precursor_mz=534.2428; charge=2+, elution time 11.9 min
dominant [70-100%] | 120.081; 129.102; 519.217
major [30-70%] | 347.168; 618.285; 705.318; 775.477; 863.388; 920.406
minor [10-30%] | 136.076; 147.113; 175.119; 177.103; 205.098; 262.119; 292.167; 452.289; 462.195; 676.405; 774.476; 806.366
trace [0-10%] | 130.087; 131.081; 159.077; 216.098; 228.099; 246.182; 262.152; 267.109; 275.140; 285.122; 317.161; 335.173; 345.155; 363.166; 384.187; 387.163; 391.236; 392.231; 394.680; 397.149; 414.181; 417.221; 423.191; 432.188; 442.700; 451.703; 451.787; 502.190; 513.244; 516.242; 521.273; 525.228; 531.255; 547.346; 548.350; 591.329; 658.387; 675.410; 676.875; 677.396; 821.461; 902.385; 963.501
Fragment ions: 120.081 (imm(F)), 131.081 (GT-CO internal), 159.077 (GT internal), 175.119 (y1), 177.103 (a2), 205.098 (b2), 216.098 (GGT internal), 262.119 (b3), 335.173 (a4), 345.155 (b4-H2O), 347.168 (y3), 363.166 (b4), 394.680 (y8-H2O^2+), 423.191 (y9-H2O^2+), 451.703 (y10-H2O^2+), 462.195 (y4), 502.190 (y5-NH3), 519.217 (y5), 531.255 (b6-H2O), 618.285 (y6), 705.318 (y7), 806.366 (y8), 863.388 (y9), 920.406 (y10)
Proposed peptides:
* FGGTSVGN(deam)GDR: near certain
Modifications: deamidation on N8
Formula: C43H66N14O18
Precursor error: +2.9 ppm
Explained intensity: 63%
Backbone bonds with an ion: 9 of 10
Organism: Methanococcus maripaludis
Neutral mass: 1066.471 Da
Order not shown by the fragments: G9-D10

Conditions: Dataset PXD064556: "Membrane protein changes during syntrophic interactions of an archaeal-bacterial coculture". The study's record names Nitratidesulfovibrio vulgaris str. Hildenborough and Methanococcus maripaludis S2. Sample conditions: treatment: monoculture; material: whole cells; medium: CCMA medium, anaerobic, 37 °C; time: stationary phase. Enzyme used for proteolysis: trypsin. Data were collected with HCD fragmentation on Orbitrap Exploris 480.